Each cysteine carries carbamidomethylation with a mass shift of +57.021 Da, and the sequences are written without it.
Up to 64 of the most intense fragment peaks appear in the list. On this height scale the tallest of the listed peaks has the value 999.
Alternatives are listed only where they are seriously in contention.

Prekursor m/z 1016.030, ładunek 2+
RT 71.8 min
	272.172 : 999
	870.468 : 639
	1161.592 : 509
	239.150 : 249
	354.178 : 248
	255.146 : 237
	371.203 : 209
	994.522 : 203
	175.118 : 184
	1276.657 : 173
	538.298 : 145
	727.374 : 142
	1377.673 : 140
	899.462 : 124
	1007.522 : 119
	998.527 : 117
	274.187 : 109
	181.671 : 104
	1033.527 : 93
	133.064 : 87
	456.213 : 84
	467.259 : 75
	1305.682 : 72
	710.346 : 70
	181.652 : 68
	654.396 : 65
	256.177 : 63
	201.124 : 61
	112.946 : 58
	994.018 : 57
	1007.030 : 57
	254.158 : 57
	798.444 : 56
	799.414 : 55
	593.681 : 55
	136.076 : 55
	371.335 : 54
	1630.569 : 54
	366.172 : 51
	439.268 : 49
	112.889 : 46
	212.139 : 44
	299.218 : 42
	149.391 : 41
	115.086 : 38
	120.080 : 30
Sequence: VRDIAVTDYVTAPAGTEPR
Match probability: 99%
Mods: none | Calculated mass: 2030.0433 Da | Matched intensity: 73% | Backbone bonds with an ion: 9 of 18 | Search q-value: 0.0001 | Source protein: GMP reductase (guaB1, P9WKI3) | Position in protein: 150-168 | Observed mass: 2030.045 Da
What each peak is:
136.076	imm Y
175.118	y1+
201.124	int VT
239.150	b2-NH3+
255.146	y2-NH3+
256.177	b2+
272.172	y2+
354.178	b3-NH3+
371.203	b3+
467.259	b4-NH3+
538.298	b5-NH3+
654.396	b6+
710.346	y7-NH3+
727.374	y7+
870.468	b8+
899.462	y9+
998.527	y10+
1007.030	prec-H2O++
1007.522	prec-NH3++
1033.527	b9+
1161.592	y11+
1377.673	y13+

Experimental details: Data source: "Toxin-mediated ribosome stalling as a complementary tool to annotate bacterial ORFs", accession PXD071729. Organism(s): Mycobacterium tuberculosis H37Rv. Cleavage enzyme: trypsin. The instrument in this experiment was Orbitrap Eclipse.